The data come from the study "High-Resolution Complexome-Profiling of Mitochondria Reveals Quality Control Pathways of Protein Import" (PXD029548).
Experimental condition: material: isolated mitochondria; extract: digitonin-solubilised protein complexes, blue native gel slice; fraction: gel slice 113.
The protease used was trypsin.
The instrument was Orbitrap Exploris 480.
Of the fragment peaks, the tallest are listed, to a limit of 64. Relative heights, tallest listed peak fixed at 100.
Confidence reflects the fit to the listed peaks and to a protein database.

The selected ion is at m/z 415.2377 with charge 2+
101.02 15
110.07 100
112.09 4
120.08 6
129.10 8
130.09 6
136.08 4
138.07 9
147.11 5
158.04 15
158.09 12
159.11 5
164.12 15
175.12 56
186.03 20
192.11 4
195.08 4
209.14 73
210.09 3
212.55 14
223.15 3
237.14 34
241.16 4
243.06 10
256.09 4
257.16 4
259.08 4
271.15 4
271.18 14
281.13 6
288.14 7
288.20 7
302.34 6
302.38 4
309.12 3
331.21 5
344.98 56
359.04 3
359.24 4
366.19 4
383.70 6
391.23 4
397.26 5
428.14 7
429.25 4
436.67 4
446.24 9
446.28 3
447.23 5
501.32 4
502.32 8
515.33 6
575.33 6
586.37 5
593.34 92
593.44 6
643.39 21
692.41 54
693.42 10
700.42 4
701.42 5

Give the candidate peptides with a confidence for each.
HVFSAIR (confident, 99%)

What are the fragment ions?
immonium H at 110.07, immonium R-NH3 at 112.09, immonium F at 120.08, y1-NH3 at 158.09, y1 at 175.12, a2 at 209.14, b2 at 237.14, y2-NH3 at 271.18, y2 at 288.20, y3 at 359.24, b3-H2O at 366.19, y4-NH3 at 429.25, y4 at 446.28, y5-H2O at 575.33, y5 at 593.34, y6 at 692.41

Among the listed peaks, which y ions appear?
y1, y2, y3, y4, y5 and y6.

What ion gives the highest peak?
The signal at m/z 110.07 is annotated immonium H: the immonium ion of histidine.

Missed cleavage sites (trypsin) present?
Count: 0.